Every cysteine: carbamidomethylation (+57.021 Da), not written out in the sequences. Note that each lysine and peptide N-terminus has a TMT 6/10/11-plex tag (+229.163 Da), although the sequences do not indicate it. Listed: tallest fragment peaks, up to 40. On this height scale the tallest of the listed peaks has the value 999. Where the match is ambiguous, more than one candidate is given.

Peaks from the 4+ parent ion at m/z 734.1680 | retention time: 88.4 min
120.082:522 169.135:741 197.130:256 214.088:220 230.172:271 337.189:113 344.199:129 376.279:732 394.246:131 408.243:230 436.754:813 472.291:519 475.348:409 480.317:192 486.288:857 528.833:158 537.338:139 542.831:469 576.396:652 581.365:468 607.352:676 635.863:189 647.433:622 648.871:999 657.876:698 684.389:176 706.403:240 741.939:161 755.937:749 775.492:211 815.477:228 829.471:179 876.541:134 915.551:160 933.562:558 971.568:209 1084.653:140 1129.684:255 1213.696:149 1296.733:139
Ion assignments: 376.28 -> y1 +K; 475.35 -> y2 +V; 576.40 -> y3 +T; 647.43 -> y4 +A; 775.49 -> y5 +Q; 876.54 -> y6 +T; 933.56 -> y7 +G; 1129.68 -> y9 +PV; 480.32 -> b2 +LH; 581.37 -> b3 +T; 815.48 -> b5 +PH; 408.24 -> b5++; 436.75 -> b6++ +G; 971.57 -> b7 +V; 486.29 -> b7++; 1084.65 -> b8 +I; 542.83 -> b8++; 1213.70 -> b9 +E; 607.35 -> b9++; 657.88 -> b10++ +T; 706.40 -> b11++ +P; 755.94 -> b12++ +V; 829.47 -> b13++ +F; 915.55 -> y7-H2O; 1296.73 -> b10-H2O; 648.87 -> b10-H2O++; 169.14 -> PV-CO internal; 197.13 -> PV internal; 344.20 -> PVF internal; 120.08 -> immonium F; 230.17 -> cleaved tag
Putative peptide: LHTPHGVIETPVFM(+15.99)PVGTQATVK
Assignment confidence: 99%
Elemental formula: C128[13C]8H219N31[15N]2O36S
Explained intensity: 88%
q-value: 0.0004
Protein match: Queuine tRNA-ribosyltransferase (tgt, B8FQV2)
Location: 21-43
Neutral mass: 2932.643 Da
Order not fixed by the main ion series: L1-H2, P4-H5, P15-V16

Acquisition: Taxonomy: Desulfitobacterium hafniense DCB-2. Sample conditions: strain: DCB-2; material: cells; extract: OFF-Gel peptide fraction; fraction: 09. The enzyme used for digestion was trypsin. Mass spectrometer: Orbitrap Fusion Lumos. Fragmentation method: HCD.